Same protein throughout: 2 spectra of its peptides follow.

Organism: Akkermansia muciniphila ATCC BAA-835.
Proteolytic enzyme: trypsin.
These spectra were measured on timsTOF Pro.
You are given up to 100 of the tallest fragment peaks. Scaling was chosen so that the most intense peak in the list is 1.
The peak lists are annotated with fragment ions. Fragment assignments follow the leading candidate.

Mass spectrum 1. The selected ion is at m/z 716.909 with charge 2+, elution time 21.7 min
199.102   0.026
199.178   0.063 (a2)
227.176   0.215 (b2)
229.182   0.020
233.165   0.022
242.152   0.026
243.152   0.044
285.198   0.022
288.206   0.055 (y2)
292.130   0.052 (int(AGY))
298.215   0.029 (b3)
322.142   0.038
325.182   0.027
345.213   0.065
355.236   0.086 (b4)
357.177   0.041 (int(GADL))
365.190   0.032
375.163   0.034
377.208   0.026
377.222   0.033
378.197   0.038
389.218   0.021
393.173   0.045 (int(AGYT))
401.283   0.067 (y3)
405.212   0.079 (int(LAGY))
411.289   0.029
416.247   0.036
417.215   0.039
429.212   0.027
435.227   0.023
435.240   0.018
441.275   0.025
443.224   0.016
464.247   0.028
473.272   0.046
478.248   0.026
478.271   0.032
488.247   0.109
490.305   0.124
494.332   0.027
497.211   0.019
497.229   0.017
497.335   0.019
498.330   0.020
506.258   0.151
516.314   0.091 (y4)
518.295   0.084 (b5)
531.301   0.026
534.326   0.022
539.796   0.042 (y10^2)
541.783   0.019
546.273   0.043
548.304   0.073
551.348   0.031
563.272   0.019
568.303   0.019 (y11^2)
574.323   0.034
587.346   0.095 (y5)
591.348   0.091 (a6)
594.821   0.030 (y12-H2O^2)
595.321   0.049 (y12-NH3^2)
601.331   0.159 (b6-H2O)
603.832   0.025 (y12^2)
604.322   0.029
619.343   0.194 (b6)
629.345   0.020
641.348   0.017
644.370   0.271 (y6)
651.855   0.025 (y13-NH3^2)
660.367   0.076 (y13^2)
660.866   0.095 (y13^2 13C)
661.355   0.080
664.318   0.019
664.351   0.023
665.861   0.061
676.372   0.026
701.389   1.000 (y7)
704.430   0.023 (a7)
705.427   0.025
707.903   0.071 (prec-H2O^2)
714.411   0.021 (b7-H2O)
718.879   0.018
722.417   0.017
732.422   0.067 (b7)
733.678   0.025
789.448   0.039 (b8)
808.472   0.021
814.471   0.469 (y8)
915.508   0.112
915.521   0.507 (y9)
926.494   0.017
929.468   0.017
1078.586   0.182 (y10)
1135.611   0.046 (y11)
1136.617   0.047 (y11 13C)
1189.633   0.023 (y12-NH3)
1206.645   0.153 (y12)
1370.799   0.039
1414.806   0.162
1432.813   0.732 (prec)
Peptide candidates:
* LLAGYTLGGADLLR - 99%

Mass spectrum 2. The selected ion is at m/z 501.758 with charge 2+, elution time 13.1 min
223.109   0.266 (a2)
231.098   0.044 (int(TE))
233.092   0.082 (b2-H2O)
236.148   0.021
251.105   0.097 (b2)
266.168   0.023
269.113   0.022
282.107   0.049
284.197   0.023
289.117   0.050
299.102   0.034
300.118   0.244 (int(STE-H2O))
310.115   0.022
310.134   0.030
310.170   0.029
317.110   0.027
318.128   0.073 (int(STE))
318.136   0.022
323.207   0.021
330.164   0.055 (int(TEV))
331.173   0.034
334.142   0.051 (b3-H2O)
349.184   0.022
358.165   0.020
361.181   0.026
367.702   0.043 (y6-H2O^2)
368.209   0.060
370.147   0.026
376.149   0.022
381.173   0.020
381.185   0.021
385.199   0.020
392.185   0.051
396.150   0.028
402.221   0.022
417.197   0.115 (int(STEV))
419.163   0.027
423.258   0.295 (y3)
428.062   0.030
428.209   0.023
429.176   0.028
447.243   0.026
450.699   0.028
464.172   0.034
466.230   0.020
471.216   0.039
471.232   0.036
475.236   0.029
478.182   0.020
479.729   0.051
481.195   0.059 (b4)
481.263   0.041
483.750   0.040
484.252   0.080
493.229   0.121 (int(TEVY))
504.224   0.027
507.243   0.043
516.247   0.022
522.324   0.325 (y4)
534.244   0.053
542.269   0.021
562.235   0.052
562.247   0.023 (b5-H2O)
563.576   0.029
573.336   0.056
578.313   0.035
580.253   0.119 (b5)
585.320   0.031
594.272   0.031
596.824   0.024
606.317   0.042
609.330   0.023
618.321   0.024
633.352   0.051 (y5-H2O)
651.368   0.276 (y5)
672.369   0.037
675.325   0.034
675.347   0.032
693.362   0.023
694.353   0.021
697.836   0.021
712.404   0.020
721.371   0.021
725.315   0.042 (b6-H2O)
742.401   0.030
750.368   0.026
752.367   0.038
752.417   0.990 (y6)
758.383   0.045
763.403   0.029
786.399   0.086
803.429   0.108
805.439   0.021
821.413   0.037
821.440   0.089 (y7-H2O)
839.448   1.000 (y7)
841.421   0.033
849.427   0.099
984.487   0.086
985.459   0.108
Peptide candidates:
* YSTEVYLK - 99%

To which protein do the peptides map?
DNA polymerase III subunit alpha (Amuc_0374, B2UNA1).

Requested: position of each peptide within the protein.
YSTEVYLK (258-265), LLAGYTLGGADLLR (709-722).

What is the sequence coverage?
The peptides cover 22 of the 1174 residues, i.e. 2%.